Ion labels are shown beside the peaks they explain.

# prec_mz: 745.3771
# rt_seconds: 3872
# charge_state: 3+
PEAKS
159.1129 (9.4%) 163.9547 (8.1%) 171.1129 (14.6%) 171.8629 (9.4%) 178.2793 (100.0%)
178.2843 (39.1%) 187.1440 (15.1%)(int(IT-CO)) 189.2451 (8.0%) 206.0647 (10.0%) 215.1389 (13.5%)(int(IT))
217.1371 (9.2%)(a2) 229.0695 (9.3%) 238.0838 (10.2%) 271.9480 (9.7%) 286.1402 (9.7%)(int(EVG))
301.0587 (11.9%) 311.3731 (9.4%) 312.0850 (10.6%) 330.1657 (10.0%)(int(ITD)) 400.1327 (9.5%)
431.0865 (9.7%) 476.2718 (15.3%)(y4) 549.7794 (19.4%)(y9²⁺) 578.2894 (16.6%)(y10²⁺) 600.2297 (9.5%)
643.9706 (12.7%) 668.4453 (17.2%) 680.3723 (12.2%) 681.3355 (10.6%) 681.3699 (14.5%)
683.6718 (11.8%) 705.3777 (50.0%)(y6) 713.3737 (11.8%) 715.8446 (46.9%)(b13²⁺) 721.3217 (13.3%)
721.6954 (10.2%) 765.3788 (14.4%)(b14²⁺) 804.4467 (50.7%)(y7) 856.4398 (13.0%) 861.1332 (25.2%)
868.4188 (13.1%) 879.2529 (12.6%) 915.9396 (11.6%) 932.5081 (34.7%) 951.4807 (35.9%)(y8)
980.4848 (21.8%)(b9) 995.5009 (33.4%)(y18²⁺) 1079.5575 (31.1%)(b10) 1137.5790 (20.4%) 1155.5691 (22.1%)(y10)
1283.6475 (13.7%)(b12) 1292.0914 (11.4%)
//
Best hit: IMIAGHLDEVGFM(ox)VTQITDK
Match confidence: very likely
Other contenders: none
Molecular formula: C98H160N24O31S2; Monoisotopic mass: 2233.1123 Da; Explained intensity: 44%; Bond coverage: 8 of 19; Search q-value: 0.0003; Source protein: Putative aminopeptidase YsdC (ysdC, P94521); Species: Bacillus subtilis; Order not shown by the fragments: I1-M2, I3-E9, T15-Q16, I17-K20

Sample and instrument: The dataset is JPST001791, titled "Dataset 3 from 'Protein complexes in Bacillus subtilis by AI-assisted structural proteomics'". In terms of species, the sample is from Bacillus subtilis subsp. subtilis str. 168. Recorded for this sample: strain: 168; material: cells, soluble proteome; treatment: in-cell crosslinking with DSSO; extract: crosslinked peptides enriched by cation exchange and size exclusion chromatography. The peptides result from digestion with trypsin. MS instrument: Orbitrap Fusion Lumos.